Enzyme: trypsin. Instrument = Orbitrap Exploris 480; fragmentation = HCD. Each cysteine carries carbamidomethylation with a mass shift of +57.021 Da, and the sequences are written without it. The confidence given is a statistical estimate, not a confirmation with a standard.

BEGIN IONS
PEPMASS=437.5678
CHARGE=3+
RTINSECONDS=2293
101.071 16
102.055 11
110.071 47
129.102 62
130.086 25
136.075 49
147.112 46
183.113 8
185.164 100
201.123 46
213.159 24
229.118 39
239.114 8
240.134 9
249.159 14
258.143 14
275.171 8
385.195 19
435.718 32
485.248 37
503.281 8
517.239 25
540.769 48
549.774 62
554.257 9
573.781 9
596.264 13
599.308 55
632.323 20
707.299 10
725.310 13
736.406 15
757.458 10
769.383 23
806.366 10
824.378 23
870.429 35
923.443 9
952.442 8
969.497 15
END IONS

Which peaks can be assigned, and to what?
147.112  y1+
275.171  y2+
503.281  y4+
632.323  y5+
769.383  y6+
385.195  y6++
870.429  y7+
435.718  y7++
969.497  y8+
485.248  y8++
549.774  y9++
599.308  y10++
213.159  b2+
129.102  y1-H2O+
130.086  y1-NH3+
258.143  y2-NH3+
540.769  y9-H2O++
185.164  a2+
183.113  VT-H2O internal
201.123  VT internal
229.118  VE internal
239.114  TH internal
101.071  Imm-Q
102.055  Imm-E
110.071  Imm-H

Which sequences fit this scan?
#1 IVEVTHEEVQK, 99%